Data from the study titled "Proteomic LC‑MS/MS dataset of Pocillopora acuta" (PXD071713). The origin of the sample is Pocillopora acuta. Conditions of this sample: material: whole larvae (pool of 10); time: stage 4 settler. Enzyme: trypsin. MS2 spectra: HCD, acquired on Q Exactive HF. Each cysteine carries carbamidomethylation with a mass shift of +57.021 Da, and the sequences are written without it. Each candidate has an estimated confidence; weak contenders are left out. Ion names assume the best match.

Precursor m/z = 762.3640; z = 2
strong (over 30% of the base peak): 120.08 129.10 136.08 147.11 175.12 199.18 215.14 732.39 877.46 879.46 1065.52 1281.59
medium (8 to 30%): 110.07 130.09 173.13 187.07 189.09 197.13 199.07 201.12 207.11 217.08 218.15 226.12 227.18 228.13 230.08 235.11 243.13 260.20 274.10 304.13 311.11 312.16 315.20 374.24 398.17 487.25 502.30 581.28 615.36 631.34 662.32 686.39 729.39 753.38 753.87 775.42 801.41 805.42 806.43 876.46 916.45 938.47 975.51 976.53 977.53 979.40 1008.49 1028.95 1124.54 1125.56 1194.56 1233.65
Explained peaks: {"147.11": "y1 +K", "260.20": "y2 +I", "374.24": "y3 +N", "502.30": "y5 +GA", "631.34": "y6 +E", "732.39": "y7 +T", "879.46": "y8 +F", "1008.49": "y9 +E", "1065.52": "y10 +G", "1194.56": "y11 +E", "1281.59": "y12 +S", "243.13": "b2 +EL", "129.10": "y1-H2O", "130.09": "y1-NH3", "312.16": "b3-H2O", "215.14": "a2", "274.10": "int SEG", "120.08": "imm(F)"}
Candidates:
* ELSEGEFTEGANIK 99%
Theoretical neutral mass: 1522.7151 Da; Error: -1.1 ppm; Matched intensity: 40%; Cleavages seen: 11 of 13; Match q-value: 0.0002; Protein match: Enoyl reductase (ER) domain-containing protein (PMEA_00022880, A0AAU9XFJ5); Location: 17-30; Residues the ladder does not order: E1-L2, G10-A11